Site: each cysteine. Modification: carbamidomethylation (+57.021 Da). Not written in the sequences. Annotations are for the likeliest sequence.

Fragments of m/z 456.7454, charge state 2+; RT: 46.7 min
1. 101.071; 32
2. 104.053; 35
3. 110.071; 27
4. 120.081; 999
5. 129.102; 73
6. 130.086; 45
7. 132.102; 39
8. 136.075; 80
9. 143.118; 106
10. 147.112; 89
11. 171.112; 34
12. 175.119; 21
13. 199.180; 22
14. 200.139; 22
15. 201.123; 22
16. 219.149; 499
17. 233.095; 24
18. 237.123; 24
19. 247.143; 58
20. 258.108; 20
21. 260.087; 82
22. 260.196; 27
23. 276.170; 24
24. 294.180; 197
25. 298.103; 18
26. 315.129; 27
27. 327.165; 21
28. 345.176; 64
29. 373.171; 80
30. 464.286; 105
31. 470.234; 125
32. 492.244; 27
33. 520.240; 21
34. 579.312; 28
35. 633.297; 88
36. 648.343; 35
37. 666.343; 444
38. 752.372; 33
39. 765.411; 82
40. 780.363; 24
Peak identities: 147.112 y1 +K, 294.180 y2 +F, 464.286 y4 +GL, 579.312 y5 +D, 666.343 y6 +S, 765.411 y7 +V, 247.143 b2 +FV, 129.102 y1-H2O, 130.086 y1-NH3, 276.170 y2-H2O, 219.149 a2, 143.118 internal GL-CO, 171.112 internal GL, 260.087 internal SDG, 373.171 internal SDGL, 120.081 imm(F)
Call: FVSDGLFK (0.99)
Mass error: +1.1 ppm; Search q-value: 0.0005; Observed mass: 911.476 Da; Order taken from the database: G5-L6

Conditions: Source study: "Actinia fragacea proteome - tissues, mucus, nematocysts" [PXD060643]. Taxon: Actinia fragacea. Recorded for this sample: material: nematocysts; extract: SDT buffer protein extract, trypsin digest. Protein cleavage by trypsin. Measured on Q Exactive HF.